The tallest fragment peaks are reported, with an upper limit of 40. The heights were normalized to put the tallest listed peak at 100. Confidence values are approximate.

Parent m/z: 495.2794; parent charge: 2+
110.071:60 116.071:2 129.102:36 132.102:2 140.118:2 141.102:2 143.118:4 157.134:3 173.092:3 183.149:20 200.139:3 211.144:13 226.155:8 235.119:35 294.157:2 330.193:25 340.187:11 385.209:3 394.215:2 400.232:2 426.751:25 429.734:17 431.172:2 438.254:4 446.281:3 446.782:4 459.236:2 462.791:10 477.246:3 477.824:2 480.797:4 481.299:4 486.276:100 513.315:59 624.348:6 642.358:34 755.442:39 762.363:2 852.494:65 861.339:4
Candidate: HPLEPGRAL
Assignment confidence: very strong, 99%
Close rivals: none found
Modifications: none | Formula: C44H72N14O12 | Mass error: -1.2 ppm | Share of listed intensity explained: 83% | Neutral mass: 988.544 Da | Residues whose order the peaks leave open: P5-R7
Ions assigned:
m/z 110.071: imm(H)
m/z 132.102: y1
m/z 183.149: internal PL-CO
m/z 211.144: internal PL
m/z 235.119: b2
m/z 330.193: b3-H2O
m/z 340.187: internal PLE
m/z 385.209: b7-H2O 2+
m/z 394.215: b7 2+
m/z 426.751: y8 2+
m/z 429.734: b8 2+
m/z 459.236: b4-H2O
m/z 477.246: b4
m/z 486.276: precursor-H2O 2+
m/z 513.315: y5
m/z 624.348: y6-H2O
m/z 642.358: y6
m/z 755.442: y7
m/z 852.494: y8

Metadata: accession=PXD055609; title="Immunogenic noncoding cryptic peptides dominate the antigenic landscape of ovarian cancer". Sample organism: Homo sapiens. Recorded for this sample: clinical group: metastatic ovarian cancer; extract: HLA class I immunopeptidome. The peptides were measured without protease digestion. MS instrument: Orbitrap Eclipse | fragmentation: HCD.